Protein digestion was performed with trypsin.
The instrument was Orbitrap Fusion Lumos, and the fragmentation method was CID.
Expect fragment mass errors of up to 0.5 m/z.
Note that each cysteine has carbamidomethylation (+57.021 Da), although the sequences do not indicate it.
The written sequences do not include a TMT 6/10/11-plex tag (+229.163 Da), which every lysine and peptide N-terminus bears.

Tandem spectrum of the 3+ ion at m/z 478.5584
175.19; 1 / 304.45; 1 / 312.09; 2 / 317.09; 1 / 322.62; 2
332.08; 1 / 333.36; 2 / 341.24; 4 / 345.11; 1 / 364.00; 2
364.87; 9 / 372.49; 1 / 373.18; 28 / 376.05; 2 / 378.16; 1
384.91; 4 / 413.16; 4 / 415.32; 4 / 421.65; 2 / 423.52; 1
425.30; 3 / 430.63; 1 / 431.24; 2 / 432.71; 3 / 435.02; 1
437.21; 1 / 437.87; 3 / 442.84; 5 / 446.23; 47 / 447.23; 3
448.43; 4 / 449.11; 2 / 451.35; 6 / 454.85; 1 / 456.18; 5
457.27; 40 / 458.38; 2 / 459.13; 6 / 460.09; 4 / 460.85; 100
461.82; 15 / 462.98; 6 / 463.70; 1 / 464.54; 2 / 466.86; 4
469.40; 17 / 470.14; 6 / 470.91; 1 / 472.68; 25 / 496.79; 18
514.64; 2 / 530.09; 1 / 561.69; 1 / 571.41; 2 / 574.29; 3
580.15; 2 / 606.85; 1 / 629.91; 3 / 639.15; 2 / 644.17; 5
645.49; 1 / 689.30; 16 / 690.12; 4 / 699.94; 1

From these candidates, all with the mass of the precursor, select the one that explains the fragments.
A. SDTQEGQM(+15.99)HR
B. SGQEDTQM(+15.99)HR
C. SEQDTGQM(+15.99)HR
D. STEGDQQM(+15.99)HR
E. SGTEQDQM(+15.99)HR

C, which is SEQDTGQM(+15.99)HR. Count of matched b and y ions: 9 for A, 7 for B, 12 for C, 6 for D and 6 for E.

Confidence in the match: 99%
Peak identities: 446.23 b2, 373.18 y6++ or y9+++, 472.68 p-H2O+++, 689.30 b4, 459.13 y3, 644.17 y5, 690.12 b4 M+1, 574.29 b3, 447.23 b2 M+1, 322.62 y5++